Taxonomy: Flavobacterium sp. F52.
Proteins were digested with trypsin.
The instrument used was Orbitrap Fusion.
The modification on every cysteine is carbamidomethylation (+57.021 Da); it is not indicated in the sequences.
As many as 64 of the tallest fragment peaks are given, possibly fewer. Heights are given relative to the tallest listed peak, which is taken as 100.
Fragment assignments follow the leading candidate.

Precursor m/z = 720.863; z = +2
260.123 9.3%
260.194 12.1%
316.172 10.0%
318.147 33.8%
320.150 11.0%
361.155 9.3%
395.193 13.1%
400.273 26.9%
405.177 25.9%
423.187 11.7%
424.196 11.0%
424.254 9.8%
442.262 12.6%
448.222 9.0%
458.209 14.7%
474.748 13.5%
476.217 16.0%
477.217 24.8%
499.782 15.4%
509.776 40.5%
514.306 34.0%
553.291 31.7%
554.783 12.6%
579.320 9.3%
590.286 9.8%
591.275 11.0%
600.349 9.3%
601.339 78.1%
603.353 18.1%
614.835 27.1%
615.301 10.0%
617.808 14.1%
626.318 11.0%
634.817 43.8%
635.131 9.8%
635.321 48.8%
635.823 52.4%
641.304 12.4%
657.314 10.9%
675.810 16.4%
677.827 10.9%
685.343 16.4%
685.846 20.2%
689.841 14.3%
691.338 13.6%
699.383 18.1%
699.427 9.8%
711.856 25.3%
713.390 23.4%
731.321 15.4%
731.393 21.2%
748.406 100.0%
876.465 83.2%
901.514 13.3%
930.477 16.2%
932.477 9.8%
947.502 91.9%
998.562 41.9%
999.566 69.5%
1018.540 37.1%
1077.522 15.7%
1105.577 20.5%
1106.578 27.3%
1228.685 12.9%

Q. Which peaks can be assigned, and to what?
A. 514.306: y4, 601.339: y5 +S, 748.406: y6 +F, 876.465: y7 +Q, 947.502: y8 +A, 1018.540: y9 +A, 509.776: y9++, 1105.577: y10 +S, 553.291: y10++, 634.817: y11++ +Y, 685.343: y12++ +T, 423.187: b4, 930.477: y8-NH3, 318.147: b3-H2O, 405.177: b4-H2O, 476.217: b5-H2O, 395.193: a4, 711.856: precursor-H2O++, 635.321: y11++ isotope, 635.823: y11++ 2nd isotope, 685.846: y12++ isotope, 1106.578: y10 isotope

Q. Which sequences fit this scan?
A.
#1 ATYSAAQFSNPRK | firm

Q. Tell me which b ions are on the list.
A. b4.

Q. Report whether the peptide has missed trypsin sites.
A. Cleavage was missed after R12, for a total of 1.

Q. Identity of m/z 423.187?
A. The peak at m/z 423.187 is b4: the first 4 residues (ATYS), charge 1+.